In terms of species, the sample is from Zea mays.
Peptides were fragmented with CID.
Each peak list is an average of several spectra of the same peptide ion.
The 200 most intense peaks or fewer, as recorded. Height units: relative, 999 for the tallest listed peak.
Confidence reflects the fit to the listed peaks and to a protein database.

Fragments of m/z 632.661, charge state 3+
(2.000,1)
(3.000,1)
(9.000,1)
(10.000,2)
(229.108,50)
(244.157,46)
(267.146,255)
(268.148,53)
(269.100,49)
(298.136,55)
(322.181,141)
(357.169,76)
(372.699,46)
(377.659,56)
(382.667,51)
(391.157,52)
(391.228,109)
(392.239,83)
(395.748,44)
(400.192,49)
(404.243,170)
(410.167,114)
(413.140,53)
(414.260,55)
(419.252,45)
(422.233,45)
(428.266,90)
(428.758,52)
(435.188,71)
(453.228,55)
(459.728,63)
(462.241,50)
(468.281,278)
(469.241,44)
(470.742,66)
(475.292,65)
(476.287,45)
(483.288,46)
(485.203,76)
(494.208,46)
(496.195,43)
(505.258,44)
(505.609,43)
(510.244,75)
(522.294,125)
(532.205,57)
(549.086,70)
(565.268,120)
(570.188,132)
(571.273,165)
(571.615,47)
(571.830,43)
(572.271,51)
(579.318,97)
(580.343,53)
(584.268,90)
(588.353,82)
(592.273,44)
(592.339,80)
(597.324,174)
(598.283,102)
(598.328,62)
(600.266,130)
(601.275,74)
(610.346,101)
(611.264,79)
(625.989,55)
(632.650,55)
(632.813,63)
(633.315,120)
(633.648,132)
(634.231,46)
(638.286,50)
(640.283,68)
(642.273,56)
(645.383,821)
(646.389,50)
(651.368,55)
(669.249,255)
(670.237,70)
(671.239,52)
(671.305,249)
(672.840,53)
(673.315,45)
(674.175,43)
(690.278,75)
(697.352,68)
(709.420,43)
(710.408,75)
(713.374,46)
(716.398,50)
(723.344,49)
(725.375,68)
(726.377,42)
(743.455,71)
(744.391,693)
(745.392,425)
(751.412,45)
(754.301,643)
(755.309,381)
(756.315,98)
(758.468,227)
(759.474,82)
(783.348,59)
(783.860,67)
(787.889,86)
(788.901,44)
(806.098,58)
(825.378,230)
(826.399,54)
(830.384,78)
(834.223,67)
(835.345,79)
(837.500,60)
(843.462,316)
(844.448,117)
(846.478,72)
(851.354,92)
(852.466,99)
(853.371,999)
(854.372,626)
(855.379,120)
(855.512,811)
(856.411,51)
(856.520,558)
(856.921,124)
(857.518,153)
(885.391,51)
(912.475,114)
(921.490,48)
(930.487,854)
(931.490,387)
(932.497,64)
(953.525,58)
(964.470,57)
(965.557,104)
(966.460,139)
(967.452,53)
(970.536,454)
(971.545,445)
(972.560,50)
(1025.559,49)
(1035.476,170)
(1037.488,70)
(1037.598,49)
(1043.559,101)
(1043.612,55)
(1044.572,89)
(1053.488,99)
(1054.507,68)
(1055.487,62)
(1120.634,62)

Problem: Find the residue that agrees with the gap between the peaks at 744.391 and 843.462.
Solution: Delta = 99.071; match: valine (V) (residue mass 99.068).

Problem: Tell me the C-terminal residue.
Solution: The residue is lysine (K).

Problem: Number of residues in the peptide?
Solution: Its length is 17 residues.

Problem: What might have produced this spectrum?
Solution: AIHMGEDVLSVFEHAIK
Probability: 99%

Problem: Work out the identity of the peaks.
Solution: b3 = 322.181 | y6(2+) = 372.699 | b7(2+) = 377.659 | y7(2+) = 422.233 | b4 = 453.228 | y4 = 468.281 | internal FEHA = 485.203 | b5 = 510.244 | y9(2+) = 522.294 | y15(3+) = 571.273 | y15(3+) 13C = 571.615 | y10(2+) = 571.830 | y5-H2O = 579.318 | y5 = 597.324 | y5 13C = 598.328 | precursor(3+) = 632.650 | y13-H2O(2+) = 713.374 | y6 = 744.391 | y6 13C = 745.392 | b7 = 754.301 | b7 13C = 755.309 | b7 13C2 = 756.315 | b14(2+) = 783.348 | b14(2+) 13C = 783.860 | y14(2+) = 787.889 | a8 = 825.378 | b8-H2O = 835.345 | y7 = 843.462 | b8 = 853.371 | b8 13C = 854.372 | b8 13C2 = 855.379 | y15(2+) = 856.411 | y8-H2O = 912.475 | y8 = 930.487 | y8 13C = 931.490 | y8 13C2 = 932.497 | b9 = 966.460 | b9 13C = 967.452 | y9-H2O = 1025.559 | b10-H2O = 1035.476 | y9 = 1043.559 | y9 13C = 1044.572 | b10 = 1053.488 | b10 13C = 1054.507